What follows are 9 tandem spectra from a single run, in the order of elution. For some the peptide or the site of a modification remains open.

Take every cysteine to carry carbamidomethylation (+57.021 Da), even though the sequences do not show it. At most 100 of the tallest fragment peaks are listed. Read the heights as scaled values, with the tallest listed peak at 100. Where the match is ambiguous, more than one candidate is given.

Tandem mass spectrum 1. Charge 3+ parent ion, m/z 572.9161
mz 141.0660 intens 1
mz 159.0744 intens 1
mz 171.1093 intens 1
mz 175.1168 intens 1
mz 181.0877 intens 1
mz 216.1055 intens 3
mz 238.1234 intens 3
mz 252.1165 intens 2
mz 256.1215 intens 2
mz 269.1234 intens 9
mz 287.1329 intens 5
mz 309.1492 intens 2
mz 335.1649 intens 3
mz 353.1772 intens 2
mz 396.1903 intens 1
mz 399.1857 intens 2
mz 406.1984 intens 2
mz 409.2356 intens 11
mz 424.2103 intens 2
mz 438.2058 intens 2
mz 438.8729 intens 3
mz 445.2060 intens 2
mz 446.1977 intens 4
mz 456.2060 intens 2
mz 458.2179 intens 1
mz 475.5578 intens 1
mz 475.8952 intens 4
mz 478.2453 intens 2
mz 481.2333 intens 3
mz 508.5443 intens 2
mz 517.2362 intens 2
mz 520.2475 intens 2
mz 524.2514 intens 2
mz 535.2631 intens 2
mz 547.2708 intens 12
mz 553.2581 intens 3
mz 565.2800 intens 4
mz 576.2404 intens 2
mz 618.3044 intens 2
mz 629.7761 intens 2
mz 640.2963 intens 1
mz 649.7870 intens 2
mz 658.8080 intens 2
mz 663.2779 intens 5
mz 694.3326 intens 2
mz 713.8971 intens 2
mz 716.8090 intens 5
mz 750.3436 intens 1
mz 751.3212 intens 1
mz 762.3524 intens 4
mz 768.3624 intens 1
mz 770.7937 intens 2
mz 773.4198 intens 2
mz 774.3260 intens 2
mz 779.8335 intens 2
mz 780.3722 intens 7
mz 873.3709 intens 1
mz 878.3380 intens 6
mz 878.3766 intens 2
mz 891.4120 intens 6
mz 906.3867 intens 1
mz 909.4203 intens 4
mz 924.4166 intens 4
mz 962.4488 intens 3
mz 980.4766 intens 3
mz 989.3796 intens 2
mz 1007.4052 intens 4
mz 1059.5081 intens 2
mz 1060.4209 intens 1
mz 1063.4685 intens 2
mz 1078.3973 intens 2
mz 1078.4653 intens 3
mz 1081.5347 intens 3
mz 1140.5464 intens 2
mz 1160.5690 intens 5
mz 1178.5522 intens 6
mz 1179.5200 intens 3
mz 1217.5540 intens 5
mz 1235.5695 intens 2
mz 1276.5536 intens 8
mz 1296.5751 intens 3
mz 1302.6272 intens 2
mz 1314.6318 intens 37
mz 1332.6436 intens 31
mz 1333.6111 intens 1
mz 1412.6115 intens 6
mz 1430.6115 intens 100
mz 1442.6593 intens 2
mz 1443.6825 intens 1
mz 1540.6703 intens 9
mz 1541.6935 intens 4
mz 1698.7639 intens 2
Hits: {"ASQPGPTAESQSS(ph)PHR": "strong, 90%", "ASQPGPTAESQS(ph)SPHR": "very weak, 5%"}
Positional isomers that this scan does not fully resolve.
Calculated monoisotopic mass: 1715.7264 Da
Precursor error: +0.0 ppm
Explained intensity: 54%
Bond coverage: 8 of 15
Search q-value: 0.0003
Neutral mass: 1715.726 Da
Fragment annotation (best match): 141.0660 b2-H2O, 159.0744 b2, 175.1168 y1, 269.1234 b3-H2O, 287.1329 b3, 399.1857 internal-PTAE, 409.2356 y3, 478.2453 y4-H3PO4, 520.2475 b6-H2O, 553.2581 internal-PGPTAE, 565.2800 y5-H3PO4, 576.2404 y4, 629.7761 y11-H2O^2+, 779.8335 y14^2+, 780.3722 y7-H3PO4, 878.3380 y7, 909.4203 y8-H3PO4, 989.3796 y8-H2O, 1007.4052 y8, 1060.4209 y9-H2O, 1178.5522 y11-H3PO4, 1235.5695 y12-H3PO4, 1276.5536 y11, 1332.6436 y13-H3PO4, 1412.6115 y13-H2O, 1430.6115 y13, 1540.6703 y14-H2O

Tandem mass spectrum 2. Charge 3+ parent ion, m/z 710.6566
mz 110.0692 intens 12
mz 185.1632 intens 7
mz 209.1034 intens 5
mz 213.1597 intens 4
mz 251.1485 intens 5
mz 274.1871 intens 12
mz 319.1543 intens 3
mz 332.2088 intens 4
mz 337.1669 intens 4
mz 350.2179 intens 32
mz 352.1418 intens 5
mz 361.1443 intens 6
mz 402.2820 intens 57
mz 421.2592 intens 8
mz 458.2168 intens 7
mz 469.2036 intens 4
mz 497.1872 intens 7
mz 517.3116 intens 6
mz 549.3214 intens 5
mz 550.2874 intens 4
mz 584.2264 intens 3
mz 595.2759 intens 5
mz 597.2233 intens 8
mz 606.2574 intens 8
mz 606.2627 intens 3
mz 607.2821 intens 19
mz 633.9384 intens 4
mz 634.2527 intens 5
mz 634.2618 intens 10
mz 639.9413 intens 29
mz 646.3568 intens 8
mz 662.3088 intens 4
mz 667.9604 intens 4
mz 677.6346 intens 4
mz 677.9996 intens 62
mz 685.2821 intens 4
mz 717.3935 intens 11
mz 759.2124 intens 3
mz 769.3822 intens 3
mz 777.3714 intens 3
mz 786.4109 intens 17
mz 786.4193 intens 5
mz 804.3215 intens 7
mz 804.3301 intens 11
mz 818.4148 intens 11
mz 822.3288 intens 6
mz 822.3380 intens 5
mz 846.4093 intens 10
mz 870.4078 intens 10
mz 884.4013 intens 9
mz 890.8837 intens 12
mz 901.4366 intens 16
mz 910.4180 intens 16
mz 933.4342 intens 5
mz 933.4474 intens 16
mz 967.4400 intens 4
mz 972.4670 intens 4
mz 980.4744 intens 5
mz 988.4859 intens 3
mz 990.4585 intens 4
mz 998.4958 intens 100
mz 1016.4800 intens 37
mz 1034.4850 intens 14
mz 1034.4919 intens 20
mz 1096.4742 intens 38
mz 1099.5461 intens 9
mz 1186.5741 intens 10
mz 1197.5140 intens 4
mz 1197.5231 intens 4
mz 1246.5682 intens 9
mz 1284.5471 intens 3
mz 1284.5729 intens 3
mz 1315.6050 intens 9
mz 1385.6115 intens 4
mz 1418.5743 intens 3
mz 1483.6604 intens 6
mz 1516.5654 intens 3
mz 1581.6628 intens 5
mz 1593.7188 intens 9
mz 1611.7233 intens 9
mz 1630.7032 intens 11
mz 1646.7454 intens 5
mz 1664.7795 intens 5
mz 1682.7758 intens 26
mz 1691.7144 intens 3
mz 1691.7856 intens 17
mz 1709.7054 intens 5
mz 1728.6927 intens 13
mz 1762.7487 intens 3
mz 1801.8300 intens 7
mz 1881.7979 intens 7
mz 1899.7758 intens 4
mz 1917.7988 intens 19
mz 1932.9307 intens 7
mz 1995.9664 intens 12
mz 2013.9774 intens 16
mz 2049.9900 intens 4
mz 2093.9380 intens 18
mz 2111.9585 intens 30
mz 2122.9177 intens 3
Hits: {"VLHAQCHSTPDS(ph)AEDVRK": "very strong, 99%"}
Calculated monoisotopic mass: 2128.9361 Da
Precursor error: +5.6 ppm
Explained intensity: 66%
Bond coverage: 13 of 17
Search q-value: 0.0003
Neutral mass: 2128.948 Da
Fragment annotation: 110.0692 immonium H, 185.1632 a2, 209.1034 internal-HA, 213.1597 b2, 332.2088 b3-H2O, 337.1669 internal-HAQ, 350.2179 b3, 402.2820 y3, 421.2592 b4, 458.2168 b8-H2O^2+, 517.3116 y4, 549.3214 b5, 634.2618 y11-NH3^2+, 639.9413 y16^3+, 646.3568 y5, 662.3088 y12-H3PO4^2+, 677.6346 y17^3+, 677.9996 precursor-H3PO4^3+, 717.3935 y6, 786.4109 y7-H3PO4, 818.4148 a7, 846.4093 b7, 884.4013 y7, 890.8837 y15^2+, 901.4366 y8-H3PO4, 910.4180 y16-H3PO4^2+, 933.4342 b8, 998.4958 y9-H3PO4, 1016.4800 b9-H2O, 1034.4850 b9, 1096.4742 y9, 1099.5461 y10-H3PO4, 1186.5741 y11-H3PO4, 1197.5140 y10, 1246.5682 b11, 1284.5471 y11, 1315.6050 b12-H3PO4, 1483.6604 y13-H3PO4, 1581.6628 y13, 1611.7233 y14-H3PO4, 1630.7032 b15-H3PO4, 1682.7758 y15-H3PO4, 1691.7144 y14-H2O, 1709.7054 y14, 1728.6927 b15, 1762.7487 y15-H2O, 1899.7758 y16-H2O, 1917.7988 y16, 1932.9307 y17-H3PO4

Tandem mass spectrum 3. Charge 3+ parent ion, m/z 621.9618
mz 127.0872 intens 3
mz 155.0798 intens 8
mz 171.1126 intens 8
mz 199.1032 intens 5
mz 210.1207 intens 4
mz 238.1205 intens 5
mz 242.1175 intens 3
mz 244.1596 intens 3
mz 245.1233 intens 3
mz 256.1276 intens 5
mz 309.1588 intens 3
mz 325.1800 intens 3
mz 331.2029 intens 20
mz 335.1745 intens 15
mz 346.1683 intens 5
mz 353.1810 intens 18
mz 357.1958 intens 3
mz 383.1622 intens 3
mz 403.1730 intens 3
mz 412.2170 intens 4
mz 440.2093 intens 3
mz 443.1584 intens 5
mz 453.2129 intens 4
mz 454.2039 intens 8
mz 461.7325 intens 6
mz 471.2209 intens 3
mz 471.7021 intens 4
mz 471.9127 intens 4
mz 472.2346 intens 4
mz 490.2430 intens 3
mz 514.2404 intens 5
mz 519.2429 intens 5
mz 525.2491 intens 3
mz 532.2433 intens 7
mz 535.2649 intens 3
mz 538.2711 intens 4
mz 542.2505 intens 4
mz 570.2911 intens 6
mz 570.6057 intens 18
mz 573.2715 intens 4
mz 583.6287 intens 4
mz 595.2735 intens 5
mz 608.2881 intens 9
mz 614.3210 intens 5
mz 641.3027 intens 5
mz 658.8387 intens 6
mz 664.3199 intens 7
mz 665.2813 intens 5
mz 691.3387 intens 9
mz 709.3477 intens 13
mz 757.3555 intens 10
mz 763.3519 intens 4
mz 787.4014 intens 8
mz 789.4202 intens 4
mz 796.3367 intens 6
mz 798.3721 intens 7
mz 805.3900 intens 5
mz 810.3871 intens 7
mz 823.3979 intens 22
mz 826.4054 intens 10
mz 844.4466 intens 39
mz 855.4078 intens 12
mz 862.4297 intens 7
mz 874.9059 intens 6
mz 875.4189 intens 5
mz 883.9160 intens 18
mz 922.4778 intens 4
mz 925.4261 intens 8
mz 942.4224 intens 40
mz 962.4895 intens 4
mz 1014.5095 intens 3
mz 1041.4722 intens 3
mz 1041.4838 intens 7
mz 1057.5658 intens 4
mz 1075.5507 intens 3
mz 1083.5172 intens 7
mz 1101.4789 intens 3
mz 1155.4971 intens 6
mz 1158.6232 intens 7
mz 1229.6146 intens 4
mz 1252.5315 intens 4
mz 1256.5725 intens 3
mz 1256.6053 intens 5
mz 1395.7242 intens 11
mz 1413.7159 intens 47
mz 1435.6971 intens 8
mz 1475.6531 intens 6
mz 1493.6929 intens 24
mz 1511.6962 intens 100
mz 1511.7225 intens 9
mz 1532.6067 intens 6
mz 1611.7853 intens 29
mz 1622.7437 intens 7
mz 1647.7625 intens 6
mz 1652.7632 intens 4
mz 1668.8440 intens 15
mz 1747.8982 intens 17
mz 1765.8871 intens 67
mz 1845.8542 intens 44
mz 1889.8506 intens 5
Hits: {"PGPTPSATNVGSSGRS(ph)PSK": "moderate, 70%", "PGPTPSATNVGSS(ph)GRSPSK": "very weak, 15%", "PGPTPSATNVGS(ph)SGRSPSK": "very weak, 5%", "PGPTPSATNVGSSGRSPS(ph)K": "very weak, 5%"}
Positional isomers that this scan does not fully resolve.
Neutral mass: 1862.864 Da
Fragment annotation (best match): 127.0872 a2, 155.0798 b2, 331.2029 y3, 335.1745 b4-H2O, 353.1810 b4, 471.2209 internal-PSATN, 471.7021 y9^2+, 570.2911 internal-PSATNV, 570.6057 y17^3+, 658.8387 y14-H3PO4^2+, 664.3199 y13^2+, 691.3387 b8-H2O, 709.3477 b8, 787.4014 y8-H3PO4, 798.3721 y16-NH3^2+, 805.3900 b9-H2O, 810.3871 b18-H3PO4^2+, 823.3979 b9, 844.4466 y9-H3PO4, 855.4078 y17^2+, 874.9059 y18-H2O^2+, 883.9160 y18^2+, 922.4778 b10, 942.4224 y9, 1041.4722 y10, 1155.4971 y11, 1229.6146 y13-H3PO4, 1256.5725 y12, 1413.7159 y15-H3PO4, 1435.6971 b16-H3PO4, 1493.6929 y15-H2O, 1511.6962 y15, 1611.7853 y17-H3PO4, 1668.8440 y18-H3PO4

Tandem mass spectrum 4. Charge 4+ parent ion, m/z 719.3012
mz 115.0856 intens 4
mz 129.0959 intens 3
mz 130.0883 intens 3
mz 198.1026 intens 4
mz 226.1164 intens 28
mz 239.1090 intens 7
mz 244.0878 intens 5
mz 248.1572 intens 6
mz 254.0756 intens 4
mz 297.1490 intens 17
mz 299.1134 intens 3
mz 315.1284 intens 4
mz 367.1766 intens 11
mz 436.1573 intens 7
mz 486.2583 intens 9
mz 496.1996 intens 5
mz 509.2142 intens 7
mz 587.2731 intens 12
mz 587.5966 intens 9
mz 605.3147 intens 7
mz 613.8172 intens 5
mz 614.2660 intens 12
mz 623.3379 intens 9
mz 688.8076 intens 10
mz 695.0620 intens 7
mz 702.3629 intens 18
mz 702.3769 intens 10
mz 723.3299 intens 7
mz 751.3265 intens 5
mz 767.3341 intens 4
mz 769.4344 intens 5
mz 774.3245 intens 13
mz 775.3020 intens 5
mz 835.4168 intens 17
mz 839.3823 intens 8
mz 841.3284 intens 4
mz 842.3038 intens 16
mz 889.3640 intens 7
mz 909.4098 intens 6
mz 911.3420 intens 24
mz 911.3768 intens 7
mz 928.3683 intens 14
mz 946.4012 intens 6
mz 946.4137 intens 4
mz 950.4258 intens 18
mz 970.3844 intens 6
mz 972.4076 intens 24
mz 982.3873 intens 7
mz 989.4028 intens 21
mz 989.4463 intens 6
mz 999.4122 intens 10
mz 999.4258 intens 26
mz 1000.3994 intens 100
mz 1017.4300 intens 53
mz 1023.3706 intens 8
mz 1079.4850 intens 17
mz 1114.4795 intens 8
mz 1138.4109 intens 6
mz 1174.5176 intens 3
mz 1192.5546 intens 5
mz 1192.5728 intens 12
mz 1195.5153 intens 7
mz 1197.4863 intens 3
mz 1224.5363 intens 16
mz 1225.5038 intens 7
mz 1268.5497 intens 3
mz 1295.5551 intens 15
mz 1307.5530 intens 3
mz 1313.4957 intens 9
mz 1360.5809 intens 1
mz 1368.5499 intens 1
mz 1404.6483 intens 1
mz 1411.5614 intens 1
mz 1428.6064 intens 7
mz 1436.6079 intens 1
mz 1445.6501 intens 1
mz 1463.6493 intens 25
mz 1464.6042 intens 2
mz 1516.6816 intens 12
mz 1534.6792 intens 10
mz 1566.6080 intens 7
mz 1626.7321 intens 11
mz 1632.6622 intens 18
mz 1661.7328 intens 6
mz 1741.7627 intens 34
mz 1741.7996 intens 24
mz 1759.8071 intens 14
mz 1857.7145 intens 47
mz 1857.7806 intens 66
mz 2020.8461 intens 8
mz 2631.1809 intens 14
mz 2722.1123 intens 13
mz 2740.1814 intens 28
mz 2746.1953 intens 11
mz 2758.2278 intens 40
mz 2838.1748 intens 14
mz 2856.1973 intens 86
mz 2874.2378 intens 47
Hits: {"QDASERGDSAPQASS(ph)DLEDDPHTHTK": "strong, 95%"}
Calculated monoisotopic mass: 2873.1737 Da
Precursor error: +0.7 ppm
Explained intensity: 39%
Bond coverage: 12 of 25
Neutral mass: 2873.176 Da
Fragment annotation: 130.0883 y1-NH3, 248.1572 y2, 315.1284 b3, 486.2583 y4, 509.2142 b10^2+, 605.3147 y5-H2O, 623.3379 y5, 688.8076 y12-H3PO4^2+, 702.3629 y6-H2O, 775.3020 b15-H2O^2+, 835.4168 y7, 841.3284 b8-H2O, 889.3640 b17-H2O^2+, 928.3683 b9-H2O, 946.4012 b9, 950.4258 y8, 999.4122 b10-H2O, 1000.3994 b10-NH3, 1017.4300 b10, 1079.4850 y9, 1114.4795 b11, 1192.5546 y10, 1224.5363 b12-H2O, 1225.5038 b12-NH3, 1295.5551 b13-H2O, 1307.5530 y24-NH3^2+, 1463.6493 y13-H3PO4, 1534.6792 y14-H3PO4, 1632.6622 y14, 1759.8071 y16-H3PO4, 1857.7806 y16

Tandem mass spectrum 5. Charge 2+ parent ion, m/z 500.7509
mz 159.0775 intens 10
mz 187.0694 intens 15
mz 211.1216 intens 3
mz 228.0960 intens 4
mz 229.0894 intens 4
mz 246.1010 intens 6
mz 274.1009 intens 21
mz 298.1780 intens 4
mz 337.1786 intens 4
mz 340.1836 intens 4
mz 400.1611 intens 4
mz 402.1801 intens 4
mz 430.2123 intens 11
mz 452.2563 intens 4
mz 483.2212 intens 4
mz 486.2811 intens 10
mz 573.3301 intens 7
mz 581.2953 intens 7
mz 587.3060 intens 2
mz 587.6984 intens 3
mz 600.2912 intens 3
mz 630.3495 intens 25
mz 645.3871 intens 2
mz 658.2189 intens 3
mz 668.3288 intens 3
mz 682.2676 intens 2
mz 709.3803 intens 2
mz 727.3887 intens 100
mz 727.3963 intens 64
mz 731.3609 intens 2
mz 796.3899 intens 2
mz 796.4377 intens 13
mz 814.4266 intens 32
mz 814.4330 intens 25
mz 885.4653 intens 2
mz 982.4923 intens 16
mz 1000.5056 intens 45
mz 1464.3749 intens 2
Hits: {"DASPGSPLEK": "strong, 95%"}
Calculated monoisotopic mass: 999.4873 Da
Precursor error: -0.0 ppm
Explained intensity: 40%
Bond coverage: 5 of 9
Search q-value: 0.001
Neutral mass: 999.487 Da
Fragment annotation: 159.0775 a2, 187.0694 b2, 274.1009 b3, 298.1780 internal-SPL, 340.1836 internal-PLE, 573.3301 y5, 581.2953 internal-PGSPLE, 630.3495 y6, 709.3803 y7-H2O, 727.3963 y7, 814.4330 y8, 885.4653 y9

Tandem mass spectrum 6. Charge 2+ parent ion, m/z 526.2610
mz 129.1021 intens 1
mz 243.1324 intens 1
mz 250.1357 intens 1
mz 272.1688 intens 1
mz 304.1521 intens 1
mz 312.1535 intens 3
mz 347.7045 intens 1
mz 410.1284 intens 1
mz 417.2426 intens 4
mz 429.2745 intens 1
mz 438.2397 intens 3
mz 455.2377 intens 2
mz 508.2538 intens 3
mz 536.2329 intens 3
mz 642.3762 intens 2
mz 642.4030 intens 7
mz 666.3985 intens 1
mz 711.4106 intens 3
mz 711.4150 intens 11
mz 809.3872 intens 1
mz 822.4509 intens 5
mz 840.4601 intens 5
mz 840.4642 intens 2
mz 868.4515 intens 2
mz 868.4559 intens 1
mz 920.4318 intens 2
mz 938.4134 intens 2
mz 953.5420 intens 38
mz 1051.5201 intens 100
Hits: {"IES(ph)PKLER": "moderate, 75%"}
Neutral mass: 1050.507 Da
Fragment annotation: 243.1324 b2, 312.1535 b3-H3PO4, 410.1284 b3, 417.2426 y3, 711.4150 y6-H3PO4, 809.3872 y6, 840.4601 y7-H3PO4

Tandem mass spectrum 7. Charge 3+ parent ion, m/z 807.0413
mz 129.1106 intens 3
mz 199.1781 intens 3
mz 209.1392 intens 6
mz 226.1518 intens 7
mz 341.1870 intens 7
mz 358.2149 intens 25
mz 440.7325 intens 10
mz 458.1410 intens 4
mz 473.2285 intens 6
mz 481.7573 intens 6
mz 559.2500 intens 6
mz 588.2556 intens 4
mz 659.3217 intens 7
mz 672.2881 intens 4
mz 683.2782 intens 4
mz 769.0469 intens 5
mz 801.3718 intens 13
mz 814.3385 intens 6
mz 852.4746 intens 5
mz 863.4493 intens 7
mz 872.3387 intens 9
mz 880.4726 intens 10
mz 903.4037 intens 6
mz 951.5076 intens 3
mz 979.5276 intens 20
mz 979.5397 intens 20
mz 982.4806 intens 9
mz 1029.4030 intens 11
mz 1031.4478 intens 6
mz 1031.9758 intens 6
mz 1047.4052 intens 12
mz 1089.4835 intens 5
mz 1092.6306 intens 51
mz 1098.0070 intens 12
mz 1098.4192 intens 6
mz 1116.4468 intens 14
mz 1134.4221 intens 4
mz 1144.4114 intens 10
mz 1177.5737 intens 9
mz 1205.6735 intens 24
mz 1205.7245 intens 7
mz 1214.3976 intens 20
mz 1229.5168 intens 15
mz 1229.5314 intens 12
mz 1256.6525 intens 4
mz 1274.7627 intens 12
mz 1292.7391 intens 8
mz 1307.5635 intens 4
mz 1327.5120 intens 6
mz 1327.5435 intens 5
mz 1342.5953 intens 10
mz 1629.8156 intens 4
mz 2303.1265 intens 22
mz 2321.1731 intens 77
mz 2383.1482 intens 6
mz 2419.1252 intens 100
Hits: {"KPARPNSEVLLSGS(ph)EDADDPNK": "moderate, 75%", "KPARPNSEVLLS(ph)GSEDADDPNK": "very weak, 15%"}
Positional isomers that this scan does not fully resolve.
Neutral mass: 2418.102 Da
Fragment annotation (best match): 226.1518 b2, 341.1870 y3-NH3, 358.2149 y3, 440.7325 b8^2+, 473.2285 y4, 481.7573 b9-NH3^2+, 588.2556 y5, 801.3718 precursor-NH3^3+, 863.4493 b8-NH3, 880.4726 b8, 979.5276 b9, 982.4806 b19-H3PO4^2+, 1029.4030 y10-H3PO4, 1031.4478 b19^2+, 1092.6306 b10, 1116.4468 y11-H3PO4, 1205.6735 b11, 1214.3976 y11, 1229.5314 y12-H3PO4, 1292.7391 b12, 1327.5120 y12, 1342.5953 y13-H3PO4

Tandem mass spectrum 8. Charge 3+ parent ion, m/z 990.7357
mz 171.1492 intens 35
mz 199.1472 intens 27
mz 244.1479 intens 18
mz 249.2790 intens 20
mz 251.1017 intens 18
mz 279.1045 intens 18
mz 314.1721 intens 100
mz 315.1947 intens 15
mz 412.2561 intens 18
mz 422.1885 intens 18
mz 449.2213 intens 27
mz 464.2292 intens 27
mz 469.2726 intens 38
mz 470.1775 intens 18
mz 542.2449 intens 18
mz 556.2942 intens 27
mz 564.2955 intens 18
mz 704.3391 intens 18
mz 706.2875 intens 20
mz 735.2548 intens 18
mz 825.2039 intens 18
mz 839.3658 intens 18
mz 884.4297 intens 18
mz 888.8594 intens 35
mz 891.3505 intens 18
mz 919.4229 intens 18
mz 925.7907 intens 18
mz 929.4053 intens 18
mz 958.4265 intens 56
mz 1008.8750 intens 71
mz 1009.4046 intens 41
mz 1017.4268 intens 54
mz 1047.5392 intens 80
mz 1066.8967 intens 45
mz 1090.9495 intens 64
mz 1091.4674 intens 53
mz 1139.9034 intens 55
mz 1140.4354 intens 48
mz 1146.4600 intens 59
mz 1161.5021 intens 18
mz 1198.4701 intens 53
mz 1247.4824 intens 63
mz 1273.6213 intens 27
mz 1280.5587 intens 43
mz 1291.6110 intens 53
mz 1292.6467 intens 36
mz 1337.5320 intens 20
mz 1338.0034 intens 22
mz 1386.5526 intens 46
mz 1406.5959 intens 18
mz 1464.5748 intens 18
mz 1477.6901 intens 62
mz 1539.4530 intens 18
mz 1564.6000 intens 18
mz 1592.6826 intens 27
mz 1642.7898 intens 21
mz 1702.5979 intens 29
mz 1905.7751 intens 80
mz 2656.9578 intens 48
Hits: {"VVDYSQFQES(ph)DDADEDYGRDSGPPAK": "strong, 95%"}
Calculated monoisotopic mass: 2969.1876 Da
Precursor error: -0.8 ppm
Explained intensity: 41%
Bond coverage: 9 of 25
Neutral mass: 2969.185 Da
Fragment annotation: 171.1492 a2, 199.1472 b2, 251.1017 internal-YS, 314.1721 b3, 412.2561 y4, 469.2726 y5, 888.8594 y17-H3PO4^2+, 1017.4268 y19-H3PO4^2+, 1047.5392 y10, 1090.9495 y20-H3PO4^2+, 1247.4824 y22^2+, 1280.5587 b11-H3PO4, 1291.6110 y12, 1337.5320 y24-H3PO4^2+, 1386.5526 y24^2+, 1406.5959 y13, 1564.6000 b13, 1592.6826 y15, 1905.7751 y18-H3PO4

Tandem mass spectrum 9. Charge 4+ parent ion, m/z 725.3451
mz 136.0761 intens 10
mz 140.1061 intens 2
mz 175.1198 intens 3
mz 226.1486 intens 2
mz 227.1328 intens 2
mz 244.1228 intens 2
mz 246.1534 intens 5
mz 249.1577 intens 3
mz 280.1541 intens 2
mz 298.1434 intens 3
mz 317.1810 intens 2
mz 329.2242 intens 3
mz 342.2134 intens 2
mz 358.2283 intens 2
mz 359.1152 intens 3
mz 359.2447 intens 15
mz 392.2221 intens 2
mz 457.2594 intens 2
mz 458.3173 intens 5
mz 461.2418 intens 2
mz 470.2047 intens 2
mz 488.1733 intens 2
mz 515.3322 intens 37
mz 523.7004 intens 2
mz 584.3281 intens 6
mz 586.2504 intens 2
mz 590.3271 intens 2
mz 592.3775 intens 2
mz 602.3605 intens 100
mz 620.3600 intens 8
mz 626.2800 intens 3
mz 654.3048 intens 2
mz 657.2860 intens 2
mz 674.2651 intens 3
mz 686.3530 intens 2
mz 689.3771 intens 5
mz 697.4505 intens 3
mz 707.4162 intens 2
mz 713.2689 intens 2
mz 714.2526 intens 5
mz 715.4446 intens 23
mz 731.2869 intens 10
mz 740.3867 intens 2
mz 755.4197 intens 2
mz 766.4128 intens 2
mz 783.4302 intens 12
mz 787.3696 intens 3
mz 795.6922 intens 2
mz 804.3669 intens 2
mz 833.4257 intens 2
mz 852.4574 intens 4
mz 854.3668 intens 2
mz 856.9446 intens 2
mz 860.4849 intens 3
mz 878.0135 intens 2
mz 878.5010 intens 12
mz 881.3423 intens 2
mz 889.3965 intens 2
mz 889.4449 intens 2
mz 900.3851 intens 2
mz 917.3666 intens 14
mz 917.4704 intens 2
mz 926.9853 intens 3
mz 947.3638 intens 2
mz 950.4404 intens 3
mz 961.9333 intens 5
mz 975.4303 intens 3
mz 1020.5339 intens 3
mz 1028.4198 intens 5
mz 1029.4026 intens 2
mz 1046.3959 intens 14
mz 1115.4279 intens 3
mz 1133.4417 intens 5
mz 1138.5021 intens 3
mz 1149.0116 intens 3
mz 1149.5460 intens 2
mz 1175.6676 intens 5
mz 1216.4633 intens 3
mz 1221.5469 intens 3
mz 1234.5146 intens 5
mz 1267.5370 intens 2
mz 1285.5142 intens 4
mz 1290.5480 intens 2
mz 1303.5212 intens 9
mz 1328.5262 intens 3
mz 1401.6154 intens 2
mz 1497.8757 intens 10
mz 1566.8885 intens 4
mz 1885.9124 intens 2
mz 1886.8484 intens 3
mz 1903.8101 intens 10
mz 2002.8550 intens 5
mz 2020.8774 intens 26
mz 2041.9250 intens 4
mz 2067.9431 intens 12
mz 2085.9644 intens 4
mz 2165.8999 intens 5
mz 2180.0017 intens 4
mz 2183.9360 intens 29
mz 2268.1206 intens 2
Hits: {"DKDDQEWESTS(ph)PPKPTVYISGVIAR": "strong, 90%", "DKDDQEWEST(ph)SPPKPTVYISGVIAR": "very weak, 5%"}
Positional isomers that this scan does not fully resolve.
Calculated monoisotopic mass: 2897.3484 Da
Precursor error: +1.0 ppm
Explained intensity: 68%
Bond coverage: 14 of 24
Neutral mass: 2897.351 Da
Fragment annotation (best match): 136.0761 immonium Y, 175.1198 y1, 246.1534 y2, 342.2134 y3-NH3, 358.2283 y7^2+, 359.2447 y3, 458.3173 y4, 461.2418 internal-PTVY, 515.3322 y5, 523.7004 b8^2+, 602.3605 y6, 713.2689 b6-H2O, 714.2526 b6-NH3, 715.4446 y7, 731.2869 b6, 860.4849 y8-H2O, 878.5010 y8, 917.3666 b7, 926.9853 y17^2+, 961.9333 b17-H3PO4^2+, 1046.3959 b8, 1115.4279 b9-H2O, 1133.4417 b9, 1149.0116 b19^2+, 1175.6676 y11, 1216.4633 b10-H2O, 1303.5212 b11-H3PO4, 1497.8757 y14, 1566.8885 y15-H3PO4, 1903.8101 b16-H2O, 2002.8550 b17-H2O, 2020.8774 b17, 2085.9644 b18-H3PO4, 2165.8999 b18-H2O, 2183.9360 b18

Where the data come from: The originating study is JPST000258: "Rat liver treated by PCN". The sample comes from Rattus rattus. Proteins were digested with trypsin. Measurements were performed with TripleTOF 5600 as the instrument.